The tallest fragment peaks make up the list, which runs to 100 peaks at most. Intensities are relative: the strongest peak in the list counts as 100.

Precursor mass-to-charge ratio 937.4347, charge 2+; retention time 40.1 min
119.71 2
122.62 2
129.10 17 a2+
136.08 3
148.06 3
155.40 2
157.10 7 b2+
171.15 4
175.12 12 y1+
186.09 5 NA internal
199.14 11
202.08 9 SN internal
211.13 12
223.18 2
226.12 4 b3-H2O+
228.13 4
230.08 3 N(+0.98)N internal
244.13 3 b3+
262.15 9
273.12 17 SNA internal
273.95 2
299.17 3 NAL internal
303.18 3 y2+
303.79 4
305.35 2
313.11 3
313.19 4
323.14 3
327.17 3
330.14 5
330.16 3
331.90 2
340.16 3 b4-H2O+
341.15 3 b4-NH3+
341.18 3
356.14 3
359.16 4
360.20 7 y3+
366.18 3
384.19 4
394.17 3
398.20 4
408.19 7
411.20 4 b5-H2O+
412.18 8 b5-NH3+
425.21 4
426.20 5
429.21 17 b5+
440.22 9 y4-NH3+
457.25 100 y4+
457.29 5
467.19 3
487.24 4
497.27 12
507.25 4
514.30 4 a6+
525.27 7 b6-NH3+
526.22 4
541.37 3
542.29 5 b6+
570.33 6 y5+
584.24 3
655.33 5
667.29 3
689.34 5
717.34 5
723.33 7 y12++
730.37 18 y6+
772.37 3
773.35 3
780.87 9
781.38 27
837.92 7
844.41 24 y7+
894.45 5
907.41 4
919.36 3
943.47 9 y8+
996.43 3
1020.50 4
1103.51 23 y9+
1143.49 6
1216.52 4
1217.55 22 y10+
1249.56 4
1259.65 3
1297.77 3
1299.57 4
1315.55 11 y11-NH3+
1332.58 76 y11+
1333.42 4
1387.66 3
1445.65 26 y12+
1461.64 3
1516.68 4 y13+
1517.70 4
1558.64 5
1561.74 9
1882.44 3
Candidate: GVSNALN(+0.98)NC(+57.02)VNC(+57.02)LPGQR, very strong
Formula: C74H124N26O27S2
Matched intensity: 61%
Bonds covered: 15 of 16
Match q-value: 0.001
From protein: Talin-2-like (LOC116304195, A0A6P8IU60)
Observed mass: 1872.855 Da

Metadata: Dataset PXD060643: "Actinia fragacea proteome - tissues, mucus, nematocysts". The biological source of the sample is Actinia fragacea. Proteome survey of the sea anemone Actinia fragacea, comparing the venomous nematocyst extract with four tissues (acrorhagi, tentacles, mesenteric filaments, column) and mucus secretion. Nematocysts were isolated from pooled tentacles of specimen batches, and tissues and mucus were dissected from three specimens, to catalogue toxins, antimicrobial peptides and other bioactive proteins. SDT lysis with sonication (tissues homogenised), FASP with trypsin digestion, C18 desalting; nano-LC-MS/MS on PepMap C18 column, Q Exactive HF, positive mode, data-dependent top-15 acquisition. The sample: extract: SDT buffer protein extract, trypsin digest. The digesting enzyme was trypsin. Mass spectrometer: Q Exactive HF. Fragmentation method: HCD.